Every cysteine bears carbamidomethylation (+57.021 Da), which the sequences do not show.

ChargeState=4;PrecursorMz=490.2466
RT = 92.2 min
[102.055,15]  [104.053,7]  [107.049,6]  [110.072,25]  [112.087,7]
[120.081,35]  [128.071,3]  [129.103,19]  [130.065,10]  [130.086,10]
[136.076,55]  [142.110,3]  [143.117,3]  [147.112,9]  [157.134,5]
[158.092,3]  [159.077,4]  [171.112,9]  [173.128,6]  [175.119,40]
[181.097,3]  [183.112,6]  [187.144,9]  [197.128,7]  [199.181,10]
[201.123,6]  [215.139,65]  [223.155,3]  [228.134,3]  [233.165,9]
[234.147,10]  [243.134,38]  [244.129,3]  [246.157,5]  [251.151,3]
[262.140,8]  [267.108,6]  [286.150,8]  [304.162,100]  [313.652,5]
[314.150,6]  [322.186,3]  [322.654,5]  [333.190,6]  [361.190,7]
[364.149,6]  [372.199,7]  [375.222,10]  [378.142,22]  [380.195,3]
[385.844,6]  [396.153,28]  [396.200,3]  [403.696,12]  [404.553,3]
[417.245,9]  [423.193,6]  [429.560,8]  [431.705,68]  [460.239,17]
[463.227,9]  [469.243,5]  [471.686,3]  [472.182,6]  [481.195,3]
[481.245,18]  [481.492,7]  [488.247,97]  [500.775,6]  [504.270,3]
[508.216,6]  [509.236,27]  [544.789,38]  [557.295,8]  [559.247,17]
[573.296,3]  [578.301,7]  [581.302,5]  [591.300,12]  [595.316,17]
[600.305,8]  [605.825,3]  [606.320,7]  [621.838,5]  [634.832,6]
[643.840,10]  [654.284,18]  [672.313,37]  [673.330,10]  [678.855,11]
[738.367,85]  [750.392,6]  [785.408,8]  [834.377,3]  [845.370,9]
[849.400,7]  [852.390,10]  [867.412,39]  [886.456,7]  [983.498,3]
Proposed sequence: EEHIYPTIIGTERDER - near certain
Matched intensity: 53%; Cleavages seen: 9 of 15; Protein match: Pseudouridylate synthase 1 homolog (PUS1, Q9Y606); Precursor neutral mass: 1956.957 Da
Fragment ions: 102.055 a1+ | 110.072 imm. H | 112.087 imm. R-NH3 | 136.076 imm. Y | 143.117 IG-CO internal | 158.092 y1-NH3+ | 159.077 GT internal | 171.112 IG internal | 175.119 y1+ | 187.144 TI-CO internal | 197.128 TI-H2O internal | 215.139 TI internal | 223.155 HI-CO internal | 251.151 HI internal | 267.108 EH internal | 286.150 y2-H2O+ | 304.162 y2+ | 378.142 b3-H2O+ | 380.195 EHI internal | 396.153 b3+ | 423.193 y7-NH3++ | 429.560 y11+++ | 431.705 y7++ | 481.245 a4+ | 488.247 y8++ | 509.236 b4+ | 544.789 y9++ | 595.316 y10++ | 634.832 y11-H2O++ | 643.840 y11++ | 654.284 b5-H2O+ | 845.370 y7-NH3+ | 852.390 b7-H2O+

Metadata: Biological source: Homo sapiens. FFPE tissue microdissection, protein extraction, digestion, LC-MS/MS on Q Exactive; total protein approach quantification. Conditions of this sample: material: colorectal tissue, microdissected cells (FFPE); clinical group: adenoma. Digestion was done with trypsin. Fragmentation method: HCD.